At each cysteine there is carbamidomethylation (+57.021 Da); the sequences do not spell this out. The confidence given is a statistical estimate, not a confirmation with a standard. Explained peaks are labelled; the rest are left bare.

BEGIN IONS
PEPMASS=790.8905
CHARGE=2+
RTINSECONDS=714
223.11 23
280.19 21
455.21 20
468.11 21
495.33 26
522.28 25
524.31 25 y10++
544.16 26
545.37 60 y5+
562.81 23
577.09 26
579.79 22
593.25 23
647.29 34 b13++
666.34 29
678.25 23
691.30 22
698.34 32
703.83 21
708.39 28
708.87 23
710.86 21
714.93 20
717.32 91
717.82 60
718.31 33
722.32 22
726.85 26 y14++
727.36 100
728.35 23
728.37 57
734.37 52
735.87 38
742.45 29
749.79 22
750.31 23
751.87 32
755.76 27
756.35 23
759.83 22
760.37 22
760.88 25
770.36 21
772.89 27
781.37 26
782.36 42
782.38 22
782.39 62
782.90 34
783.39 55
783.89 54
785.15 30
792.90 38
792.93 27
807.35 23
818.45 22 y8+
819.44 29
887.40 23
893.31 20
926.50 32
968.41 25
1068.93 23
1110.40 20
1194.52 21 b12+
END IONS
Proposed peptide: KHNGPNDASDGTVRL
ID confidence: unlikely

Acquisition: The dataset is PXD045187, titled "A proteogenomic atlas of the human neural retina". organism=Homo sapiens. Conditions of this sample: material: neural retina; clinical group: healthy (no visual impairment). The digestion used chymotrypsin. Spectra from timsTOF Pro 2. Fragment tolerance: 0.5 m/z.